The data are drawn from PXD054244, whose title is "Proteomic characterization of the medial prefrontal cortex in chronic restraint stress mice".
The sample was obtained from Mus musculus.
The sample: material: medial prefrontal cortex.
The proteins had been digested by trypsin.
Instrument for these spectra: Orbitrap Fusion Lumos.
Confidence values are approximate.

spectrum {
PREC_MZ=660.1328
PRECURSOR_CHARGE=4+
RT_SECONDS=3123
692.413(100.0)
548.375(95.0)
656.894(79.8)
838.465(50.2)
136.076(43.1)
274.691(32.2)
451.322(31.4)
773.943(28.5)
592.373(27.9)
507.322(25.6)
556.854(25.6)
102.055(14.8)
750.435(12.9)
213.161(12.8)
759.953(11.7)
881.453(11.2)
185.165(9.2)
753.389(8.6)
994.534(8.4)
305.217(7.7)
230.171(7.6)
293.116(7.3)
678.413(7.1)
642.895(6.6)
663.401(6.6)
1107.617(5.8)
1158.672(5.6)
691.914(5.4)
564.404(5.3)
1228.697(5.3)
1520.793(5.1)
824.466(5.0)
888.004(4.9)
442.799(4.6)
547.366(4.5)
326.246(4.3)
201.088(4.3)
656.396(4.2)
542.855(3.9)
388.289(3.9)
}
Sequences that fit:
- (+304.21)-FK(+304.21)EVAEAYEVLSDPK(+304.21) | 99%
Precursor mass error: +5.2 ppm
Bonds covered: 13 of 14
From protein: DnaJ homolog subfamily B member 4 (Dnajb4, Q9D832)
Taxon: Mus musculus
Measured neutral mass: 2636.502 Da
Residues whose order the peaks leave open: F1-K2
What each peak is: 692.413 = b7^2+, 548.375 = y2, 656.894 = b6^2+, 838.465 = b9^2+, 136.076 = Imm-Y, 274.691 = y2^2+, 451.322 = y1, 773.943 = b8^2+, 592.373 = b5^2+, 507.322 = b3^2+, 556.854 = b4^2+, 102.055 = Imm-E, 750.435 = y4, 213.161 = internal VL, 185.165 = internal VL-CO, 305.217 = intact tag, 293.116 = internal YE, 663.401 = y3, 888.004 = b10^2+, 442.799 = b2^2+, 201.088 = internal AE